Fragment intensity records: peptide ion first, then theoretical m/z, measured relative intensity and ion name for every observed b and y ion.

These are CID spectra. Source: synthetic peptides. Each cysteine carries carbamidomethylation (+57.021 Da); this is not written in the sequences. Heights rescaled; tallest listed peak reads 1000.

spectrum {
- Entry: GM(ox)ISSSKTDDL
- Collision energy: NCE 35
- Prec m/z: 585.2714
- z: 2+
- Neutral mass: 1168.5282
mz	Int.	Ion
205.064	240	b(2)
247.129	80	y(2)
318.148	210	b(3)
362.156	20	y(3)
405.180	160	b(4)
462.211	30	b(9)^2
463.203	70	y(4)
483.243	30	y(9)^2
492.212	60	b(5)
519.724	670	b(10)^2
556.761	20	y(10)^2
591.298	50	y(5)
678.330	210	y(6)
707.339	90	b(7)
765.362	410	y(7)
808.387	80	b(8)
852.395	1000	y(8)
923.414	190	b(9)
965.479	530	y(9)
1038.441	110	b(10)
}

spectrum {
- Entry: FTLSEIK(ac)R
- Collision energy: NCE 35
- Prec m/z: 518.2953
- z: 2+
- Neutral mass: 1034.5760
mz	Int.	Ion
175.119	70	y(1)
249.123	300	b(2)
345.224	190	y(2)
362.207	20	b(3)
394.237	330	y(6)^2
431.239	60	b(7)^2
444.761	40	y(7)^2
449.239	90	b(4)
458.309	330	y(3)
578.282	70	b(5)
587.351	300	y(4)
674.383	910	y(5)
691.366	40	b(6)
787.467	1000	y(6)
861.472	90	b(7)
888.515	70	y(7)
}

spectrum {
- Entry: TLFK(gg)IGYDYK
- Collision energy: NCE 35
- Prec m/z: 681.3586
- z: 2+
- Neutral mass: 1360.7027
mz	Int.	Ion
215.139	40	b(2)
310.176	230	y(2)
362.207	30	b(3)
425.203	80	y(3)
500.759	10	y(7)^2
574.293	1000	y(8)^2
588.266	110	y(4)
604.345	170	b(4)
630.835	50	y(9)^2
645.288	510	y(5)
717.429	260	b(5)
758.372	360	y(6)
774.451	60	b(6)
937.514	80	b(7)
1000.510	170	y(7)
1052.541	220	b(8)
1147.578	200	y(8)
1215.604	70	b(9)
}